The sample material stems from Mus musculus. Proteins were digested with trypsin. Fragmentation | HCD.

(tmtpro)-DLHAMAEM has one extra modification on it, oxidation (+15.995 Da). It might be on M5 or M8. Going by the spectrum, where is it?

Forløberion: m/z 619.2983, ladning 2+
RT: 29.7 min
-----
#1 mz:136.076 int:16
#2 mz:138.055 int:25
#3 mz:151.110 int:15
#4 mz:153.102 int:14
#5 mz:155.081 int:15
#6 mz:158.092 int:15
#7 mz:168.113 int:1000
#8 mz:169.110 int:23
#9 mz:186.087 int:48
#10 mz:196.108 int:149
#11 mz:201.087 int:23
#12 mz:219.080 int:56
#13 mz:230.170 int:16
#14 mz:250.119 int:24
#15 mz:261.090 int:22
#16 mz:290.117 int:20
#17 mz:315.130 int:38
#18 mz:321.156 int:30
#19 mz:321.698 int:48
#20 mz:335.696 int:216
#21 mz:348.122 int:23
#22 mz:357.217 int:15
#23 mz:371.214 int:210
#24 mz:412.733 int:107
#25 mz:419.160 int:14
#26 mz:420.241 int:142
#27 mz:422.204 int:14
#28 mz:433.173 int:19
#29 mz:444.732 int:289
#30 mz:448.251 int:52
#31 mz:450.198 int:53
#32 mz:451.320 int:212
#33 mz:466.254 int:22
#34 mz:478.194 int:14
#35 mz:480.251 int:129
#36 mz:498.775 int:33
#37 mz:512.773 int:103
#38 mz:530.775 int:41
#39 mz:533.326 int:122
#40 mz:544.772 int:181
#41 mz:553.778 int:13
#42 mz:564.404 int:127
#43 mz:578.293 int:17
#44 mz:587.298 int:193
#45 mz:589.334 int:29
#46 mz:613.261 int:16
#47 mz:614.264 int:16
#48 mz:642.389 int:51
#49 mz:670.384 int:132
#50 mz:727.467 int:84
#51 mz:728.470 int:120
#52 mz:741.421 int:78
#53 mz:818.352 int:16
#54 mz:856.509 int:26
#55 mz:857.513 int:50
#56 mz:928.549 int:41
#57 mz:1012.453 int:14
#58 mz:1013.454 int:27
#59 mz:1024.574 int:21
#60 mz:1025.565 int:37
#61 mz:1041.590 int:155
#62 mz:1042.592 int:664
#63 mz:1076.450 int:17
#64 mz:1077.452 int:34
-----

Localization to M5 is in line with b5(2+) at 444.732, b6(2+) at 480.251 and b7(2+) at 544.772; localization to M8 is not. The modification is located at M5, i.e. (tmtpro)-DLHAM(ox)AEM.

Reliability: very strong, 99%
Peak assignments: y2-18 at 261.090 | internal AM(ox)A at 290.117 | internal M(ox)AE at 348.122 | b4(2+) at 371.214 | internal AM(ox)AE at 419.160 | b1 at 420.241 | y4-64 at 433.173 | b5(2+) at 444.732 | b6(2+) at 480.251 | b2 at 533.326 | b7(2+) at 544.772 | parent-64(2+) at 587.298 | a3 at 642.389 | b3 at 670.384 | b4 at 741.421 | y7 at 818.352